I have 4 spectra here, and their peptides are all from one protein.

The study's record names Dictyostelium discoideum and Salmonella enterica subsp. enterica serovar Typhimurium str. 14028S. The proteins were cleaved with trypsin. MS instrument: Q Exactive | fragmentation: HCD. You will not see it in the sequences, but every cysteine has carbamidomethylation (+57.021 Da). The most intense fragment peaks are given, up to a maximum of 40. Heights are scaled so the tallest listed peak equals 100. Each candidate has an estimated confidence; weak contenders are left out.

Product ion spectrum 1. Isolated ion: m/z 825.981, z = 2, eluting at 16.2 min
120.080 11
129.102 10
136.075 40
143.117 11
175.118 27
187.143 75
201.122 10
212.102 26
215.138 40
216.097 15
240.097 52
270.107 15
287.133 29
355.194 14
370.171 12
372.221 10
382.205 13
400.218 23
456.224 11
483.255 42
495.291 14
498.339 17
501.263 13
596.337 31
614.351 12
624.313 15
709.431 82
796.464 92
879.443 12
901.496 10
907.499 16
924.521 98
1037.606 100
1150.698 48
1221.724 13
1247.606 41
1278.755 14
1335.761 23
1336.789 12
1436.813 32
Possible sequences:
1. TITGGALLQSPNPIIR - high
Assignments: y_1 (175.12), y_4 (498.34), y_6 (709.43), y_7 (796.46), y_8 (924.52), y_9 (1037.61), y_10 (1150.70), y_11 (1221.72), y_12 (1278.76), y_13 (1335.76), y_14 (1436.81), b_2 (215.14), b_6 (501.26), b_7 (614.35), y_8-NH3 (907.50), b_4-H2O (355.19), b_6-H2O (483.26), b_7-H2O (596.34), a_2 (187.14), int PN (212.10), int QS (216.10), int TGGA (287.13)

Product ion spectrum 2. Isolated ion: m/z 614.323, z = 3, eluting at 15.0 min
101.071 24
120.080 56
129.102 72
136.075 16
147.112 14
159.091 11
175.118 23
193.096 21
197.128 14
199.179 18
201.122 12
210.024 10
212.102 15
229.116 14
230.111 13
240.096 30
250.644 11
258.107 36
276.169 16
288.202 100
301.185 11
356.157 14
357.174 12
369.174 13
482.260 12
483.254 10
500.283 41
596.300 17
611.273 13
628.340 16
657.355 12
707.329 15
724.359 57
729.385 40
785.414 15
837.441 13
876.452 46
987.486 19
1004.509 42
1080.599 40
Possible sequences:
1. IPEAANQIQFTQPDIR - high
Assignments: y_1 (175.12), y_2 (288.20), y_4 (500.28), y_4^2+ (250.64), y_5 (628.34), y_6 (729.39), y_7 (876.45), y_8 (1004.51), b_5 (482.26), b_6 (596.30), b_7 (724.36), b_8 (837.44), y_4-NH3 (483.25), y_8-NH3 (987.49), b_7-NH3 (707.33), int DI-CO (201.12), int TQ-H2O (212.10), int DI (229.12), int TQ (230.11), int PEAA (369.17), int PEAANQ (611.27), imm Q (101.07), imm F (120.08)

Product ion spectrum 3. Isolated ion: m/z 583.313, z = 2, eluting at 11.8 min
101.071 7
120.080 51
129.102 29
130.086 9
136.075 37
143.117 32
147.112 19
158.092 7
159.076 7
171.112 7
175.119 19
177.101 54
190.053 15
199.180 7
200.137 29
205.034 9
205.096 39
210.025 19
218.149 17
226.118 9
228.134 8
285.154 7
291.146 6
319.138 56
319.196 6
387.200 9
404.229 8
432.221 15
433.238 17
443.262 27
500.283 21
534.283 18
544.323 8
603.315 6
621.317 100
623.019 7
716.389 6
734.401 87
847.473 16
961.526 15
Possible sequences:
1. GFNLISTGGTAK - high
Assignments: y_1 (147.11), y_2 (218.15), y_3 (319.20), y_5 (433.24), y_6 (534.28), y_7 (621.32), y_8 (734.40), y_10 (961.53), b_2 (205.10), b_3 (319.14), b_4 (432.22), y_1-H2O (129.10), y_1-NH3 (130.09), y_2-H2O (200.14), y_8-H2O (716.39), a_2 (177.10), a_3 (291.15), a_4 (404.23), int TG (159.08), int NL (228.13), imm F (120.08)

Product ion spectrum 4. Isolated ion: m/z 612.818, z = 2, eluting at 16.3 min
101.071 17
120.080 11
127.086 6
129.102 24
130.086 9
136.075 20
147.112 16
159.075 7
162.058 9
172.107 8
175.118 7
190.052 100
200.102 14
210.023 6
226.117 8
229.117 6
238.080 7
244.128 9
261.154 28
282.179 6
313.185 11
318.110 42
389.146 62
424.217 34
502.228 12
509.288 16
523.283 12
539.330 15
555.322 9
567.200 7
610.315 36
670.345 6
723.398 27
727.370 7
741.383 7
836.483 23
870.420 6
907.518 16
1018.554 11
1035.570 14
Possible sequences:
1. (ac)-M(ox)QALLSVYNK - high
Assignments: y_1 (147.11), y_2 (261.15), y_3 (424.22), y_4 (523.28), y_5 (610.32), y_6 (723.40), y_7 (836.48), y_8 (907.52), y_9 (1035.57), b_1 (190.05), b_2 (318.11), b_3 (389.15), b_4 (502.23), y_1-H2O (129.10), y_1-NH3 (130.09), y_2-NH3 (244.13), y_9-NH3 (1018.55), y_9-H2O^2+ (509.29), a_1 (162.06), int QA-CO (172.11), int QA (200.10), int QAL (313.19), imm Q (101.07), imm Y (136.08)

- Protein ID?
  Bifunctional purine biosynthesis protein purH (purH, Q86L14, Dictyostelium discoideum).

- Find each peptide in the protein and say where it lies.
  MQALLSVYNK (1-10), GFNLISTGGTAK (24-35), IPEAANQIQFTQPDIR (376-391), TITGGALLQSPNPIIR (392-407).

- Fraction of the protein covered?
  covered=54; length=542 residues; coverage=10%